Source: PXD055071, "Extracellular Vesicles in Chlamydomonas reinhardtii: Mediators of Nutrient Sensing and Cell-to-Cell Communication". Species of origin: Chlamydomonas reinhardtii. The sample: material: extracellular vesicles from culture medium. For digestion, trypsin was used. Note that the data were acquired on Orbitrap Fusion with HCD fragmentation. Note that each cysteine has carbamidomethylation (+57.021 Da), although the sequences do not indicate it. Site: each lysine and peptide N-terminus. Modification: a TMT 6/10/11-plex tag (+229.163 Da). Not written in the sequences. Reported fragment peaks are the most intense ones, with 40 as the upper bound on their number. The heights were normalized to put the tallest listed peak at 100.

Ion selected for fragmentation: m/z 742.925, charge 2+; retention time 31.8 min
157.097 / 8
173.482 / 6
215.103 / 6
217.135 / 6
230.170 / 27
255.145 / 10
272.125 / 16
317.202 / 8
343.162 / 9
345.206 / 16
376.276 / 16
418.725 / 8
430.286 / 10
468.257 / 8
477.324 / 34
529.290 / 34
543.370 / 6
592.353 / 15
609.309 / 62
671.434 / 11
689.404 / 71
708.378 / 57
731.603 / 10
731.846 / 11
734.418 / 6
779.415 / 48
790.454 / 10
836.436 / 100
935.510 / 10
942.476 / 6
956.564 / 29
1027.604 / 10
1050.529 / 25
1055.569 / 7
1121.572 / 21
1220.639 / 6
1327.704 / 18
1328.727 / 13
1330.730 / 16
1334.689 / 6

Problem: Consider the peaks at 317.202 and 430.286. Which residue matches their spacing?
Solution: Gap 113.084: leucine or isoleucine (L/I), residue mass 113.084.

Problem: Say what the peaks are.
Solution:
m/z 230.17: tag ion
m/z 255.15: y2-NH3
m/z 317.20: b1
m/z 430.29: b2
m/z 529.29: y4
m/z 543.37: b3
m/z 671.43: b4
m/z 734.42: parent-NH3++
m/z 942.48: y8
m/z 956.56: b7
m/z 1027.60: b8
m/z 1055.57: y9

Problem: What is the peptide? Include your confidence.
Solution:
#1 SLLQLGDAWPR, probability 99%

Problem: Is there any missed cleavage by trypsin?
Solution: No, none.